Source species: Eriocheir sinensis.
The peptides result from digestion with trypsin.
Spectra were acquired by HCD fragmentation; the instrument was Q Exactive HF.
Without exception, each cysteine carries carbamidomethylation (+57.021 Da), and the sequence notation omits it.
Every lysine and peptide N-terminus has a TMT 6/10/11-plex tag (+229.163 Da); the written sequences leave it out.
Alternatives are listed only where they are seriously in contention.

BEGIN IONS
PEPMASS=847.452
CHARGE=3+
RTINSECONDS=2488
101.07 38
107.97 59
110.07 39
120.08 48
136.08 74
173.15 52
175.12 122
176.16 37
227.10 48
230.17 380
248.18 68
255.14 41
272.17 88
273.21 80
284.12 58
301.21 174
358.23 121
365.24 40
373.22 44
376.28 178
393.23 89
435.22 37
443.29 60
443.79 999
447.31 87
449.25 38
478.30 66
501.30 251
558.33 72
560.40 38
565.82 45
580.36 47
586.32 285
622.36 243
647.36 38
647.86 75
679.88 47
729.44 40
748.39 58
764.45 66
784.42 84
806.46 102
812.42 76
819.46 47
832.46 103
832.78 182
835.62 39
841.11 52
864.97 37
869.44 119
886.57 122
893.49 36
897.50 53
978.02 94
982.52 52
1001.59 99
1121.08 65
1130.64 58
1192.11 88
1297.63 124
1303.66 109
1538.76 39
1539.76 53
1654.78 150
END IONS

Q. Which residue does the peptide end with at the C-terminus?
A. Arginine, symbol R.

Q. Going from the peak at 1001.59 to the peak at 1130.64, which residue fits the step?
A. The residue mass of glutamate (E) is 129.04, which matches the gap of 129.05.

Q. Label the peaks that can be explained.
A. 175.12 is y1 +R | 272.17 is y2 +P | 373.22 is y3 +T | 886.57 is y6 +GKV | 443.79 is y6^2+ | 1001.59 is y7 +N(deam) | 501.30 is y7^2+ | 1130.64 is y8 +E | 565.82 is y8^2+ | 622.36 is y9^2+ +I | 679.88 is y10^2+ +D | 864.97 is y14^2+ | 978.02 is y16^2+ +PE | 301.21 is b1 +A | 358.23 is b2 +G | 586.32 is b4 +PM | 812.42 is b6 +PE | 869.44 is b7 +G | 982.52 is b8 +L | 1297.63 is b11 +AED | 1539.76 is b13 +IE | 1654.78 is b14 +N(deam) | 255.14 is y2-17 | 273.21 is a1 | 558.33 is a4 | 227.10 is internal PE | 284.12 is internal PEG | 230.17 is cleaved tag

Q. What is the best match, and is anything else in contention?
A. AGPMPEGLAEDIEN(deam)GKVTPR
Confidence: 99%

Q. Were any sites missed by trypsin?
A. Number missed: 1, directly after K16.

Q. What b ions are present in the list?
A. b1, b2, b4, b6, b7, b8, b11, b13 and b14.

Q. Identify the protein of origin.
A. Elongation factor 2 (EF2, I0CF14), residues 592 to 611.